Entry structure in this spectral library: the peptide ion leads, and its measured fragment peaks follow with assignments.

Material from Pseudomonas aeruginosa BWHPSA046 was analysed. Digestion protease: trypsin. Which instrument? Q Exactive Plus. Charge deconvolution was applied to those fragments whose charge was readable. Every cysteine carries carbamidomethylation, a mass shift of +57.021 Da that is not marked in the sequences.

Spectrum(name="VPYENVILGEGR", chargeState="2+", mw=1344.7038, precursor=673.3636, mz=np.array([101.072, 101.774, 110.072, 118.981, 120.082, 127.087, 129.103, 130.065, 130.087, 136.076, 147.113, 159.092, 169.134, 175.120, 182.129, 185.127, 187.905, 197.129, 199.181, 200.139, 201.124, 202.081, 212.103, 215.140, 226.120, 227.175, 229.119, 232.142, 233.129, 239.115, 244.129, 258.144, 261.124, 265.194, 279.870, 283.090, 296.136, 309.976, 329.217, 345.104, 349.704, 356.156, 357.144, 359.174, 360.193, 390.166, 418.206, 430.190, 458.189, 504.211, 531.287, 559.236, 560.282, 603.279, 615.316, 618.316, 644.375, 659.350, 698.394, 716.357, 731.404, 743.449, 822.405, 845.455, 857.476, 860.441, 877.403, 913.501, 932.490, 986.521, 989.513, 1088.585, 1149.586, 1246.617, 1246.647]), RelativeIntensity=np.array([11, 4, 18, 3, 15, 18, 7, 10, 4, 28, 8, 25, 17, 18, 4, 5, 4, 15, 22, 4, 6, 4, 4, 7, 4, 8, 4, 13, 5, 8, 7, 36, 11, 4, 3, 4, 12, 4, 6, 12, 7, 8, 4, 4, 6, 6, 12, 5, 10, 5, 15, 4, 27, 12, 6, 8, 43, 20, 100, 5, 7, 7, 10, 19, 23, 19, 4, 27, 10, 29, 80, 18, 29, 6, 37]), ann=["", "", "", "", "", "", "", "", "", "imm Y", "", "", "a_2", "y_1", "", "", "", "b_2", "", "", "", "", "", "", "", "", "", "y_2", "", "", "", "", "", "", "", "", "", "", "", "", "", "", "", "", "b_3", "PYE internal", "y_4", "", "", "PYEN internal", "y_5", "", "", "b_5", "y_11-NH3²⁺", "", "y_6", "", "", "", "", "y_7", "", "", "", "", "", "", "", "y_9", "", "", "y_10", "", "y_11"])
Probability correct: 0.90

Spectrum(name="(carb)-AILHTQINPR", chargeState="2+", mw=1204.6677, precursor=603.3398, mz=np.array([84.045, 84.081, 86.097, 101.072, 110.072, 115.051, 119.082, 120.081, 127.087, 129.066, 129.102, 136.076, 143.118, 147.113, 157.133, 159.077, 175.119, 185.128, 187.071, 195.077, 199.180, 200.139, 212.103, 215.139, 223.156, 227.175, 228.134, 230.113, 234.124, 239.114, 251.150, 255.145, 272.172, 299.139, 300.142, 328.222, 341.218, 352.196, 369.189, 386.215, 407.277, 435.272, 450.283, 478.276, 499.300, 516.288, 537.317, 537.796, 538.288, 564.319, 579.325, 595.326, 610.331, 627.356, 664.383, 706.390, 707.380, 710.390, 728.404, 738.379, 750.389, 805.402, 820.460, 847.452, 848.440, 860.437, 860.452, 861.422, 865.462, 878.447, 901.420, 960.537, 961.487, 978.548, 979.497, 981.488, 989.490, 1091.627, 1092.576, 1144.657, 1162.668, 1170.639, 1187.660]), RelativeIntensity=np.array([1, 2, 53, 2, 27, 1, 4, 2, 2, 1, 2, 8, 1, 2, 3, 1, 7, 5, 1, 2, 19, 6, 2, 1, 3, 12, 37, 8, 2, 3, 8, 5, 7, 2, 3, 1, 5, 1, 1, 6, 1, 2, 2, 6, 7, 3, 2, 2, 1, 1, 2, 2, 1, 18, 1, 1, 3, 4, 63, 2, 33, 1, 1, 36, 3, 3, 1, 4, 100, 14, 2, 20, 1, 31, 31, 1, 1, 6, 1, 13, 31, 7, 21]), ann=["imm Q-NH3", "", "imm L/I", "imm Q", "imm H", "b_1", "", "", "", "", "", "", "", "", "", "", "y_1", "", "", "", "IL-CO internal", "a_2", "NP internal", "", "LH-CO internal", "IL internal", "b_2", "TQ internal", "", "HT internal", "LH internal", "y_2-NH3", "y_2", "", "", "", "b_3", "LHT internal", "y_3-NH3", "y_3", "", "", "a_4", "b_4", "y_4", "b_9²⁺", "y_9-H2O²⁺", "", "", "", "b_5", "", "y_5-NH3", "y_5", "", "", "b_6", "y_6-H2O", "y_6", "", "", "", "b_7", "y_7-H2O", "y_7-NH3", "", "", "", "y_7", "", "", "y_8-H2O", "", "y_8", "", "", "", "y_9", "", "", "", "", ""])
Probability correct: 0.90